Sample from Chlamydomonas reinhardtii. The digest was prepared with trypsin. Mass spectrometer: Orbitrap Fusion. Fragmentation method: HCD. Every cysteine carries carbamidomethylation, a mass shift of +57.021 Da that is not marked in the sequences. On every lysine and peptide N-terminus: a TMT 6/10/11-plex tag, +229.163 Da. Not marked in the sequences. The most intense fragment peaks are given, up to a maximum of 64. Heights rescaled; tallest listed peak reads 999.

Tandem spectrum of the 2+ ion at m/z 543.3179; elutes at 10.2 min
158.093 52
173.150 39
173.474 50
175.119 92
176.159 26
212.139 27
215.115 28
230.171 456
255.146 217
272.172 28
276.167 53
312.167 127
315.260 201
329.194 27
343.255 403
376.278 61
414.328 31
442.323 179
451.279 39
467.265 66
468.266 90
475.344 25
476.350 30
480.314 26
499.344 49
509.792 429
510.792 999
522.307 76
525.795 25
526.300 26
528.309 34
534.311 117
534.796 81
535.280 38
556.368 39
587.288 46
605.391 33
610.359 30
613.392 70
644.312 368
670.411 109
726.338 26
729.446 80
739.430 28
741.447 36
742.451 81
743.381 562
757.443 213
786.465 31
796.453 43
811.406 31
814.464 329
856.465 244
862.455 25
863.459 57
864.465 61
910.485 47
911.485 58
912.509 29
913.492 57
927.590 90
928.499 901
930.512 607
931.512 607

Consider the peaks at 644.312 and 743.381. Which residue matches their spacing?
Observed 99.069, residue mass 99.068, matched to valine (V).

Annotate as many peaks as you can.
175.119 is y1 | 272.172 is y2 | 329.194 is y3 | 587.288 is y7 | 644.312 is y8 | 743.381 is y9 | 343.255 is b1 | 442.323 is b2 | 499.344 is b3 | 556.368 is b4 | 613.392 is b5 | 670.411 is b6 | 757.443 is b7 | 814.464 is b8 | 158.093 is y1-NH3 | 255.146 is y2-NH3 | 312.167 is y3-NH3 | 739.430 is b7-H2O | 796.453 is b8-H2O | 315.260 is a1 | 414.328 is a2 | 729.446 is a7 | 786.465 is a8 | 534.311 is p-H2O(2+) | 230.171 is tag ion

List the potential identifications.
LVGGGGSGPR - secure, 99%